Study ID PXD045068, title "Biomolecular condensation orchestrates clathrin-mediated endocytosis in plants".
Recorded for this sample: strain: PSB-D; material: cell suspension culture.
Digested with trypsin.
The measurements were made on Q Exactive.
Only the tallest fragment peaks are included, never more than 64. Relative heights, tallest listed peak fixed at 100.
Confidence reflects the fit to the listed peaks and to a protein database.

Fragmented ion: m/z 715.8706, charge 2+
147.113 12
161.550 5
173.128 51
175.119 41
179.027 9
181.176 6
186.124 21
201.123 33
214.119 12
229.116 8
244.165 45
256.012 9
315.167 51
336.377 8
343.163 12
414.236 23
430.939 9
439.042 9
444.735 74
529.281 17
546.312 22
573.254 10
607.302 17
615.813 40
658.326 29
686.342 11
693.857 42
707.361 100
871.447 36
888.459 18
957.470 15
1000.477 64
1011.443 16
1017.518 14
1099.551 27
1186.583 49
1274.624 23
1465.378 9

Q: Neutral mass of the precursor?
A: From (m/z − 1.00728) × 2 we get 1429.727 Da.

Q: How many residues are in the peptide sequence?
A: It contains 12 residues.

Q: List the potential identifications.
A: SINVENVETNRR
Probability: 99%

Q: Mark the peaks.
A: a2 at 173.128, y1 at 175.119, internal NV-CO at 186.124, b2 at 201.123, internal NV at 214.119, internal VE at 229.116, b3 at 315.167, internal NVE at 343.163, b4 at 414.236, y7(2+) at 444.735, y4-NH3 at 529.281, y4 at 546.312, y10-NH3(2+) at 607.302, y10(2+) at 615.813, y5-NH3 at 658.326, parent-NH3(2+) at 707.361, y7-NH3 at 871.447, y7 at 888.459, y8-NH3 at 1000.477, y8 at 1017.518, y9-NH3 at 1099.551

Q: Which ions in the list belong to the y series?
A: y1, y4, y7, y8 and y10.

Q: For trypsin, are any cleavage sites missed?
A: missed=1; after R11.

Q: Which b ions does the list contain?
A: b2, b3 and b4.